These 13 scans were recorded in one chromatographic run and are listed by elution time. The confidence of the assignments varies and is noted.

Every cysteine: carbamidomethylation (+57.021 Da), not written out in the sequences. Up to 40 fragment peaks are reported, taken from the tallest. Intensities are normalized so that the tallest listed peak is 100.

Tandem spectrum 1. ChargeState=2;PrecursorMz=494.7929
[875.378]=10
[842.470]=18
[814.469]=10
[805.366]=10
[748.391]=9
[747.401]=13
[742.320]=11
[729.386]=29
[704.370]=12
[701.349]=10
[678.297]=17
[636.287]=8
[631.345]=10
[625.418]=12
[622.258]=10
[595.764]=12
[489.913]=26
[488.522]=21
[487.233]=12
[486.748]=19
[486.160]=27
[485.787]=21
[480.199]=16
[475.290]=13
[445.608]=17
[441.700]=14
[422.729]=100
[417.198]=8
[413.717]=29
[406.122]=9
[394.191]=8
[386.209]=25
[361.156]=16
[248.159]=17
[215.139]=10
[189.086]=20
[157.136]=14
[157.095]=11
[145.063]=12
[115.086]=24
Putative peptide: no reliable match
Precursor neutral mass: 987.571 Da

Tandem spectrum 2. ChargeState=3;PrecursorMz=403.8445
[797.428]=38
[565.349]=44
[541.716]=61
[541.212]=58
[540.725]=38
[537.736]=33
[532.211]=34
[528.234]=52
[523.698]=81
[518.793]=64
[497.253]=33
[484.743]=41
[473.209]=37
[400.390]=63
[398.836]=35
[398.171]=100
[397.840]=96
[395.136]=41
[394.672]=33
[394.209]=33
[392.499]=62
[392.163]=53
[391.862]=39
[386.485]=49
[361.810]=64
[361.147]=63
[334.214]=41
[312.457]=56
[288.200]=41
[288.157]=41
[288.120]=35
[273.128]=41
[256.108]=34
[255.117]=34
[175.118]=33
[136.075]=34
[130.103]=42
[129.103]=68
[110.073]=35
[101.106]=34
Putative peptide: not identified
Precursor neutral mass: 1208.512 Da

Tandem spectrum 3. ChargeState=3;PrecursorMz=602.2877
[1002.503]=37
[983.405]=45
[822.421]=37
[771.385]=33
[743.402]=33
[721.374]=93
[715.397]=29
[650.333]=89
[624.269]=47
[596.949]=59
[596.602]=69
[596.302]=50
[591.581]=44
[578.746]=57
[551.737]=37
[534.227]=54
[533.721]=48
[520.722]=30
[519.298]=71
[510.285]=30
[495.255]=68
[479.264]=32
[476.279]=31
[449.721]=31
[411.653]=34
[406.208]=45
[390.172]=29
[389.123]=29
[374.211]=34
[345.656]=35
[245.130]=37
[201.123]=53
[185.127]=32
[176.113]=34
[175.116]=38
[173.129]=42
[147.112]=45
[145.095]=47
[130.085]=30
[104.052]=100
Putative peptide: unassigned
Precursor neutral mass: 1803.841 Da

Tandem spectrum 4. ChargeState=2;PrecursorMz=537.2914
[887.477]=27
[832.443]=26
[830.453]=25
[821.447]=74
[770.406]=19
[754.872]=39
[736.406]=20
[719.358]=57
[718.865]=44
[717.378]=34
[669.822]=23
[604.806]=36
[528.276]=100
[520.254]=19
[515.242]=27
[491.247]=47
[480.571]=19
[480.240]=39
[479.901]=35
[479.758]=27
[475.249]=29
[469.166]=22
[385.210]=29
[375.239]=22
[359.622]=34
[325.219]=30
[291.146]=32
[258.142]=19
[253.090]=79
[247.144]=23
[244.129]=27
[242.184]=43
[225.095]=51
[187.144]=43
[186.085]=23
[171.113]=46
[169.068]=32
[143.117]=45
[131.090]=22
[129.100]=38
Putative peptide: AATLAQELEK (prob. 0.30); or another sequence or form (prob. 0.70)
Precursor neutral mass: 1072.568 Da
Fragment ions: b3 at 244.129; y2-H2O at 258.142; y6 at 717.378; y7 at 830.453

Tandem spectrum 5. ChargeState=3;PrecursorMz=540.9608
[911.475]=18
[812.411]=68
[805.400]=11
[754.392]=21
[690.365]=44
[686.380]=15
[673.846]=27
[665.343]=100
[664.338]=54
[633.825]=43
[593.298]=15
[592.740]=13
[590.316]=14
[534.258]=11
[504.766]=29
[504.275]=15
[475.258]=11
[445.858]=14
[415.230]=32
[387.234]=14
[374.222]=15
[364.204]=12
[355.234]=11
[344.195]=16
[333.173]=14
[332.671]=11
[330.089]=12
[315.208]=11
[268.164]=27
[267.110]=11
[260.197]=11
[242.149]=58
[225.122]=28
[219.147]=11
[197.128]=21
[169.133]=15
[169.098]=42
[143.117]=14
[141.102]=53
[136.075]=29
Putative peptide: no peptide assigned
Precursor neutral mass: 1619.861 Da

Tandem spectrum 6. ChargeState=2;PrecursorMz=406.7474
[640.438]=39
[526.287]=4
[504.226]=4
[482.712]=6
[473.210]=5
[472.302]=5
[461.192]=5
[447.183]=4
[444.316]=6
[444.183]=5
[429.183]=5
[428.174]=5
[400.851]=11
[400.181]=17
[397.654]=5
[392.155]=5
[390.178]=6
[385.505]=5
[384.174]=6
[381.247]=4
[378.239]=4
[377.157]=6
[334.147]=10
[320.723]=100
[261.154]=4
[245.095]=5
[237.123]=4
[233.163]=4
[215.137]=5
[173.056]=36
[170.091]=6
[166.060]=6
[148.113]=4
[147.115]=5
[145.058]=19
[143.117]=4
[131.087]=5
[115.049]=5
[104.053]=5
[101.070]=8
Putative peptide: unidentified
Precursor neutral mass: 811.480 Da

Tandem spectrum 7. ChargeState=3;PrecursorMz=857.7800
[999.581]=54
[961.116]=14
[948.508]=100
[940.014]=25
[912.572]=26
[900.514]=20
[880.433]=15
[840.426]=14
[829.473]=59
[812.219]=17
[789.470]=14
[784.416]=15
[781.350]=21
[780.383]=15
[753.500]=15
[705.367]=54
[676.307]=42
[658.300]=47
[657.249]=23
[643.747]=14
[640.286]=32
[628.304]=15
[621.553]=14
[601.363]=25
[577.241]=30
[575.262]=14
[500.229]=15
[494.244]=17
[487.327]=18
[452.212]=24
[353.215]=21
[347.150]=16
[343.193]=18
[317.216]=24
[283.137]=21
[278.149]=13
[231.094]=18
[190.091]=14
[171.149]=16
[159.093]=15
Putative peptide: GTSTETVPNANISGGSVVADLNGLAVK (prob. 0.90)
Molecular formula: C108H183N31O41 | Explained intensity: 53% | Bonds covered: 9 of 26 | Precursor neutral mass: 2570.318 Da
Fragment ions: TE internal at 231.094; PNA internal at 283.137; y3 at 317.216; GSVV internal at 343.193; b4 at 347.150; y5 at 487.327; b6 at 577.241; y6 at 601.363; b7-H2O at 658.300; b7 at 676.307; y8 at 829.473; y9 at 900.514; y20-NH3 2+ at 940.014; y20 2+ at 948.508; y10 at 999.581

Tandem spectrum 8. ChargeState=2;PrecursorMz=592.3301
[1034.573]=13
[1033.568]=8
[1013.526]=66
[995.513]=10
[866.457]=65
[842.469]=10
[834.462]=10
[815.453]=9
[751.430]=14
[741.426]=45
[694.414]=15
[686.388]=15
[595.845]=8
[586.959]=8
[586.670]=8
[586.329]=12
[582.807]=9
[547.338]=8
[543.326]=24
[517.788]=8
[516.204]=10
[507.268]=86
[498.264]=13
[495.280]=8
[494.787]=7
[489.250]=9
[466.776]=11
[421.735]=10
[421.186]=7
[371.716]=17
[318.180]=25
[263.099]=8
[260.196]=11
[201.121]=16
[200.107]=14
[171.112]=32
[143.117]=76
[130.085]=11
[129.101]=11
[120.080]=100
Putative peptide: no reliable match
Precursor neutral mass: 1182.646 Da

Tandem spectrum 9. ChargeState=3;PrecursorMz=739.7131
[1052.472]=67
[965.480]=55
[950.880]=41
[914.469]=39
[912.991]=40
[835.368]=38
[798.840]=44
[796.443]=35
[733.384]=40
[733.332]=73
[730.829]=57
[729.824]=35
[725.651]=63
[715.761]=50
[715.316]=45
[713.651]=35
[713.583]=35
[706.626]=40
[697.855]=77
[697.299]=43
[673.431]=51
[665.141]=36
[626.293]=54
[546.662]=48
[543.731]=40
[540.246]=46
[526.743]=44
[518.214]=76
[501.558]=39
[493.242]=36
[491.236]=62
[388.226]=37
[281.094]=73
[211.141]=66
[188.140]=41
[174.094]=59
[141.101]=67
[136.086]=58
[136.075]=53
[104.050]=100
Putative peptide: no reliable match
Precursor neutral mass: 2216.117 Da

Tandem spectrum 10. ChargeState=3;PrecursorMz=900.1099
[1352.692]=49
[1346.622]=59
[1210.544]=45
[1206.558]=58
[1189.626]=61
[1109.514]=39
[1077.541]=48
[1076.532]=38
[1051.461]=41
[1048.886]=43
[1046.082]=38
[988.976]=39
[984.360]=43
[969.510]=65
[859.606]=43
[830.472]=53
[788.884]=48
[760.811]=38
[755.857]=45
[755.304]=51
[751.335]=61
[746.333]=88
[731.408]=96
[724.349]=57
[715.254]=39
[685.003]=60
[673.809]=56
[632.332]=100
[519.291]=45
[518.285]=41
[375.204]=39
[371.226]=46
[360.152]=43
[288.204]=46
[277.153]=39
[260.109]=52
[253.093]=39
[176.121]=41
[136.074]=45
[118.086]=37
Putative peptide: APPTYDTVLQMEYLDMVVNETLR (prob. 0.90)
Molecular formula: C119H188N28O39S2 | Explained intensity: 36% | Bonds covered: 9 of 22 | Precursor neutral mass: 2697.308 Da
Fragment ions: imm. Y at 136.074; y2 at 288.204; y4 at 518.285; y5 at 632.332; y6 at 731.408; b7 at 746.333; y7 at 830.472; y9 at 1076.532; y9 M+1 at 1077.541; y10 at 1189.626; b12 at 1346.622; y11 at 1352.692

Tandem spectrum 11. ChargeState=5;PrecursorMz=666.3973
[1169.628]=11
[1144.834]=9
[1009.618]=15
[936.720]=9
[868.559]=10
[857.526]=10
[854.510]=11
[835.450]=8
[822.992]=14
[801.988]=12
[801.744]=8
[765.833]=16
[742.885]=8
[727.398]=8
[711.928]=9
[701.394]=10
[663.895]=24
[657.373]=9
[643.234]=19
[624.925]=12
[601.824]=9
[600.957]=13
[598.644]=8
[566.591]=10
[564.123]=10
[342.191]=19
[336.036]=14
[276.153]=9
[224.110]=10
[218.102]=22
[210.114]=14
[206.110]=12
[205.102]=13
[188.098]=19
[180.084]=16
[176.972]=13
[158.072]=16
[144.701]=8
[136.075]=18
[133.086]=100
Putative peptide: unidentified
Precursor neutral mass: 3326.950 Da

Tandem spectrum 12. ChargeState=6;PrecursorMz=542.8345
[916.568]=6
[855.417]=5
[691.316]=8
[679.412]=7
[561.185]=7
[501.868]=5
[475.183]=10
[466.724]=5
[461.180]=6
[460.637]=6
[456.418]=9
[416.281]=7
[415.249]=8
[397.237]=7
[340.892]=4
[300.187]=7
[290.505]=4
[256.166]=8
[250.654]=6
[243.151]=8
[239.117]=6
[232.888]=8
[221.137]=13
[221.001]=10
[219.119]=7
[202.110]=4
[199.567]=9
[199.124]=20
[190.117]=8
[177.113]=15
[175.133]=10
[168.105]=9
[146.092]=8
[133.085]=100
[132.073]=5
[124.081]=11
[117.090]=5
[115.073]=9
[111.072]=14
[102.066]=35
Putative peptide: none found
Precursor neutral mass: 3250.963 Da

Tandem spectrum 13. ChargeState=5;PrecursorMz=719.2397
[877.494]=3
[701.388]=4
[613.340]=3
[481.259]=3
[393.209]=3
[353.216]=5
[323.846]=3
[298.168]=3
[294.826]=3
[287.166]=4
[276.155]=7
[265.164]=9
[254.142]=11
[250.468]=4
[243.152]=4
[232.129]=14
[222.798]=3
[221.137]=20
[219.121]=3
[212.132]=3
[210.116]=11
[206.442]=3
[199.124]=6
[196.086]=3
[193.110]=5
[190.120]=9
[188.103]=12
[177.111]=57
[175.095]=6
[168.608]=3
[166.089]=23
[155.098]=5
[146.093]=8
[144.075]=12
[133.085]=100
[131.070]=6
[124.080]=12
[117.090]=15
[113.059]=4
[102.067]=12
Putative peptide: no reliable match
Precursor neutral mass: 3591.162 Da

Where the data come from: Material from Homo sapiens was analysed. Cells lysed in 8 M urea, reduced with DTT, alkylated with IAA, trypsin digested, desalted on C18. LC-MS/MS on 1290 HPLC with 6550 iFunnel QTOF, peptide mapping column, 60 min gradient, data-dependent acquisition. Recorded for this sample: strain: HepaRG; material: differentiated HepaRG cells; genotype: vector control. Peptides were generated by digestion with trypsin. Acquisition was done on 6550 iFunnel Q-TOF LC/MS.